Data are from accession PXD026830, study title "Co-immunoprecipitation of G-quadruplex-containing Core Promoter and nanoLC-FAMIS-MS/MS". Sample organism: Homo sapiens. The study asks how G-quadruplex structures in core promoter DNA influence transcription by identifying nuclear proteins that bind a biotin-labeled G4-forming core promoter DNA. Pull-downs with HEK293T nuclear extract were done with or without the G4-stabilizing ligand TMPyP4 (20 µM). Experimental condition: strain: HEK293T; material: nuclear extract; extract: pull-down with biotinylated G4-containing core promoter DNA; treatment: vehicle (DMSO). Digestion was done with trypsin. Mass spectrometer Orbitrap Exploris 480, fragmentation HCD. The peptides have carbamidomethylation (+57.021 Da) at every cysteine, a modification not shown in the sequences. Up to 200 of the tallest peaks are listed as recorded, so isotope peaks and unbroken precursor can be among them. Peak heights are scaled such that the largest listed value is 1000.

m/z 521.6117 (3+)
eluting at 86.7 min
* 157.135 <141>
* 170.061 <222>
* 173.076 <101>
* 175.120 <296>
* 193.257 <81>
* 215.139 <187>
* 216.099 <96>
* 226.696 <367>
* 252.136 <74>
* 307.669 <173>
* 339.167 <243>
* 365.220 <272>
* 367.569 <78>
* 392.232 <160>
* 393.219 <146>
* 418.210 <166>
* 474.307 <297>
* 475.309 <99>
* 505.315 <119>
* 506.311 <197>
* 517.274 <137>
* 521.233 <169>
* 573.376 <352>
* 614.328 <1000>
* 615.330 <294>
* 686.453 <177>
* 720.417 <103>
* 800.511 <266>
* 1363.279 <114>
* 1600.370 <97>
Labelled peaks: 175.120: y1 +R, 418.210: y3 +NE, 517.274: y4 +V, 614.328: y5 +P, 307.669: y5++, 393.219: b4, 506.311: b5 +I, 252.136: a3, 365.220: a4, 615.330: y5 13C
Putative peptide: (-17.03)-QPAIISQLDPVNER (0.90)
Formula: C68H111N19O23 | Monoisotopic mass: 1561.8100 Da | Mass error: +2.1 ppm | Intensity explained: 44% | Protein match: ATP-dependent RNA helicase A (DHX9, Q08211) | Position in protein: 1117-1130 | Species: Homo sapiens | Neutral mass: 1561.813 Da | Residues whose order the peaks leave open: Q1-I4, S6-D9, N12-E13